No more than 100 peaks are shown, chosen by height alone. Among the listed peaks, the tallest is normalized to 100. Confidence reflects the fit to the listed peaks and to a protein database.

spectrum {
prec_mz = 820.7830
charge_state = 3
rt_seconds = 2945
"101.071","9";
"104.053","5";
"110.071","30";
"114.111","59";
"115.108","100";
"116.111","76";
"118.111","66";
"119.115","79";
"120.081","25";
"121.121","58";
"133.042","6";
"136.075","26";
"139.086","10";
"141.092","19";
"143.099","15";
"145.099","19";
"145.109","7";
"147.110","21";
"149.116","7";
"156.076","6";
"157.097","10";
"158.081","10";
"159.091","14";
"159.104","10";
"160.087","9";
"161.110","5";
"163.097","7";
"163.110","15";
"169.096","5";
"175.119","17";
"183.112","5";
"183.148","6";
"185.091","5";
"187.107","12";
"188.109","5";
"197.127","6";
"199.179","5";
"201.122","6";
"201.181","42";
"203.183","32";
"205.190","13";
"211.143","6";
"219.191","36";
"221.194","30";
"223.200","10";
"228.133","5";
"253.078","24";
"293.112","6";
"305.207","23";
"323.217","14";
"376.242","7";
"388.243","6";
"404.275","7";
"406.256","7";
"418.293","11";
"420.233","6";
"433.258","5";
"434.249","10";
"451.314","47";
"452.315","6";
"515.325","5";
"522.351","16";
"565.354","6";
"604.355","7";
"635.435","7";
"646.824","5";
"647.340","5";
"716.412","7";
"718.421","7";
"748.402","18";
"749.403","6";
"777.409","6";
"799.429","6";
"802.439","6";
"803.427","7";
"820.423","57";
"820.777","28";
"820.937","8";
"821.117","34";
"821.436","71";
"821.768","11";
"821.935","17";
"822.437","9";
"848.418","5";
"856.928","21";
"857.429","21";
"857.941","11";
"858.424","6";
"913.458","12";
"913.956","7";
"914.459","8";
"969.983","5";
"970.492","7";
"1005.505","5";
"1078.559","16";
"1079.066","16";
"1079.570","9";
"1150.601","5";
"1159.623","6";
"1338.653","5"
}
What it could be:
  (itraq8)-TLNDMRQEYEQLIAK(itraq8) (firm, 99%)
Modified residues: an iTRAQ 8-plex tag on the N-terminus and an iTRAQ 8-plex tag on K15 | Elemental formula: C93[13C]14H178N28[15N]2O33S | Cleavages seen: 6 of 14 | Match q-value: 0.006 | Protein's organism: Homo sapiens | Observed mass: 2459.327 Da | Residues the ladder does not order: L2-D4, M5-E8, Y9-L12
Identified fragments: 101.071 (imm(Q)) | 104.053 (imm(M)) | 114.111 (reporter) | 115.108 (reporter) | 116.111 (reporter) | 118.111 (reporter) | 119.115 (reporter) | 121.121 (reporter) | 136.075 (imm(Y)) | 305.207 (intact tag) | 406.256 (b1) | 451.314 (y1) | 452.315 (y1 isotope) | 522.351 (y2) | 635.435 (y3) | 646.824 (b8++) | 748.402 (b4) | 749.403 (b4 isotope) | 820.777 (parent+++) | 821.117 (parent+++ isotope) | 913.458 (b12++) | 913.956 (b12++ isotope) | 914.459 (b12++ 2nd isotope) | 969.983 (b13++) | 970.492 (b13++ isotope) | 1005.505 (b14++)

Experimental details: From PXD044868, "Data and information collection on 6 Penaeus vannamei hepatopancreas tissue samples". The analysed material came from Penaeus vannamei. Hepatopancreas protein extraction, iTRAQ labelling of pooled subgroups (3 per group), LC-MS/MS on a Q Exactive HF. The sample: material: hepatopancreas; treatment: white spot syndrome virus infection; time: 12 h post infection. enzyme=trypsin. Acquisition instrument: Q Exactive HF.